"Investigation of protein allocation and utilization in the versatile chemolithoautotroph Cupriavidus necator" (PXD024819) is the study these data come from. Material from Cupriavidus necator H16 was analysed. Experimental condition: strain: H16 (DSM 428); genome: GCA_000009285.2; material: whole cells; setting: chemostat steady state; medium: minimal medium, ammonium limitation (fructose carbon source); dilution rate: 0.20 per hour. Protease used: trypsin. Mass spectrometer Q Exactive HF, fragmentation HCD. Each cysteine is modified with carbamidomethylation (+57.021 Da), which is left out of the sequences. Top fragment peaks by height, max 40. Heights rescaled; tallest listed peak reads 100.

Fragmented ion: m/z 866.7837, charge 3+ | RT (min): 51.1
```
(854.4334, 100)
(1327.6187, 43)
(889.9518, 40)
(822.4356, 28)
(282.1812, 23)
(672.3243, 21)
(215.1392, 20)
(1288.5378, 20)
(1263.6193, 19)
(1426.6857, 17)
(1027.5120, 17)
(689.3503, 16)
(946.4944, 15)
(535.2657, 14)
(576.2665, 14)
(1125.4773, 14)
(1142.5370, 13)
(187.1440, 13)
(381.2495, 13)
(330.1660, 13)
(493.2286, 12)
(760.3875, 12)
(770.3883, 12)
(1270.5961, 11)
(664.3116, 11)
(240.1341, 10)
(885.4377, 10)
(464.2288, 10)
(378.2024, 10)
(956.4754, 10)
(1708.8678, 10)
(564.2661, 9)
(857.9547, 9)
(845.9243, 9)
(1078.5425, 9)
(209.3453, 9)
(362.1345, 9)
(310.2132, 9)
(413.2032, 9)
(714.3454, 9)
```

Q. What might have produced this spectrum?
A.
1) LTIDTYLAPALVGQDAANVHAAM[+15.9949]AR | 0.99

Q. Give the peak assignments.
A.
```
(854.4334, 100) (y17++)
(1327.6187, 43) (y13+)
(889.9518, 40) (y18++)
(822.4356, 28) (y17-CH4SO++)
(282.1812, 23) (int LAP)
(672.3243, 21) (y6+)
(215.1392, 20) (b2+)
(1288.5378, 20) (n/a)
(1263.6193, 19) (y13-CH4SO+)
(1426.6857, 17) (y14+)
(1027.5120, 17) (y10+)
(689.3503, 16) (b6-H2O+)
(946.4944, 15) (y19++)
(535.2657, 14) (y5+)
(576.2665, 14) (n/a)
(1125.4773, 14) (n/a)
(1142.5370, 13) (y11+)
(187.1440, 13) (a2+)
(381.2495, 13) (int PALV)
(330.1660, 13) (int TID)
(493.2286, 12) (int IDTY)
(760.3875, 12) (n/a)
(770.3883, 12) (y15++)
(1270.5961, 11) (y12+)
(664.3116, 11) (y13++)
(240.1341, 10) (int APA)
(885.4377, 10) (y8+)
(464.2288, 10) (y4+)
(378.2024, 10) (int TYL)
(956.4754, 10) (y9+)
(1708.8678, 10) (n/a)
(564.2661, 9) (n/a)
(857.9547, 9) (y18-CH4SO++)
(845.9243, 9) (y17-NH3++)
(1078.5425, 9) (y21++)
(209.3453, 9) (n/a)
(362.1345, 9) (n/a)
(310.2132, 9) (b3-H2O+)
(413.2032, 9) (n/a)
(714.3454, 9) (n/a)
```